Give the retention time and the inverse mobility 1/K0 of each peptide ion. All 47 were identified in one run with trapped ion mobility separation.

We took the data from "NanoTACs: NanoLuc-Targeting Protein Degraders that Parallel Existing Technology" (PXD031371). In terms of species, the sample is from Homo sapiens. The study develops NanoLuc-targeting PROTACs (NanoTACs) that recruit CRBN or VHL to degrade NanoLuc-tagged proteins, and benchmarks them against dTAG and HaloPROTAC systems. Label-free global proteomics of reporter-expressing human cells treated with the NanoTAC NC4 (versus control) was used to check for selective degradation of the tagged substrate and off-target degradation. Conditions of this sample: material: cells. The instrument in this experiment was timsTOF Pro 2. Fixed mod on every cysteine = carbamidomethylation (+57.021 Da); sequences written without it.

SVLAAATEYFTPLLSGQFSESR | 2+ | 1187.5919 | 112.1 min | 1.242
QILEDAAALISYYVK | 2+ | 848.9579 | 113.2 min | 1.072
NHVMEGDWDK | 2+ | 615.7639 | 40.3 min | 0.893
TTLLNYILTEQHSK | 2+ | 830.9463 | 88.5 min | 1.106
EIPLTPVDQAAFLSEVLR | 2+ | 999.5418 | 111.5 min | 1.167
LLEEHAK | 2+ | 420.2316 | 11.8 min | 0.789
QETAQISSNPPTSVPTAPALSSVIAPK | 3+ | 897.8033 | 91.5 min | 1.119
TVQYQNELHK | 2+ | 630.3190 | 36.9 min | 0.904
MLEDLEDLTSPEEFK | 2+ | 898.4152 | 97.6 min | 1.097
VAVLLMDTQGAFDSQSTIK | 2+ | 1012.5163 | 94.2 min | 1.268
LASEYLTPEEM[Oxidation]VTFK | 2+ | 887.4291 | 82.7 min | 1.069
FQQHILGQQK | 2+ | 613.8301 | 38.3 min | 0.930
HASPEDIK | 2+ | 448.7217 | 11.8 min | 0.822
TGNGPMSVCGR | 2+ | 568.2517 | 37.7 min | 0.856
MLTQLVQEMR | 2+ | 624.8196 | 79.2 min | 0.918
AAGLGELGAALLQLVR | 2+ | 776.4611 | 115.5 min | 1.017
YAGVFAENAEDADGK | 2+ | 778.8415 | 57.7 min | 1.008
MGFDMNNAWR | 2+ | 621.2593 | 80.0 min | 0.868
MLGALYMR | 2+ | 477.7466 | 68.2 min | 0.833
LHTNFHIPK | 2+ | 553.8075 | 43.1 min | 0.883
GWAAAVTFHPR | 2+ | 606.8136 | 62.1 min | 0.941
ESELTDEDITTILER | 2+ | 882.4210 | 94.9 min | 1.101
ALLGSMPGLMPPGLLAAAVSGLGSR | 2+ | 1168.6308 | 116.0 min | 1.288
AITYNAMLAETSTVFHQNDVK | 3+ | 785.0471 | 93.7 min | 0.999
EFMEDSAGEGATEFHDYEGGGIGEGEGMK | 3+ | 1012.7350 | 84.0 min | 1.003
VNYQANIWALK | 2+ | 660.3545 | 81.3 min | 0.937
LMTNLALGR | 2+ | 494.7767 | 63.6 min | 0.818
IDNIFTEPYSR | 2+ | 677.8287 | 76.9 min | 0.945
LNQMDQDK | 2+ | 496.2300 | 12.2 min | 0.800
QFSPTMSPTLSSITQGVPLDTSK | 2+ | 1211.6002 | 97.9 min | 1.264
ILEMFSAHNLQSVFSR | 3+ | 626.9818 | 98.4 min | 0.829
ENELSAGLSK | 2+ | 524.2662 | 43.6 min | 0.840
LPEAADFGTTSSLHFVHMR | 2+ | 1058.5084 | 82.8 min | 1.327
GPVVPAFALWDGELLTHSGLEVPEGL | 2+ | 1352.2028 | 117.8 min | 1.365
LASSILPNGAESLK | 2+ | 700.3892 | 72.1 min | 0.969
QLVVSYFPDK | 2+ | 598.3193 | 75.1 min | 0.886
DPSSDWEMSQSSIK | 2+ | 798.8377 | 67.7 min | 1.007
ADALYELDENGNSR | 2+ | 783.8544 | 62.7 min | 0.992
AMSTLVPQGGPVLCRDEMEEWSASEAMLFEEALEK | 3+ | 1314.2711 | 113.5 min | 1.163
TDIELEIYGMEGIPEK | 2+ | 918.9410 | 97.8 min | 1.095
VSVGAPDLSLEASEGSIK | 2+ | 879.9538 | 82.2 min | 1.089
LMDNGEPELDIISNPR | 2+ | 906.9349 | 87.4 min | 1.118
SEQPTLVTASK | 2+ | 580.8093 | 40.8 min | 0.883
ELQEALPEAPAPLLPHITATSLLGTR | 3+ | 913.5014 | 104.3 min | 1.025
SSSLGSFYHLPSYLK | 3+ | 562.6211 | 88.0 min | 0.825
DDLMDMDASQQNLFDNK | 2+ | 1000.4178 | 92.5 min | 1.234
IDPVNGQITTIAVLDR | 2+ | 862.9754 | 91.6 min | 1.064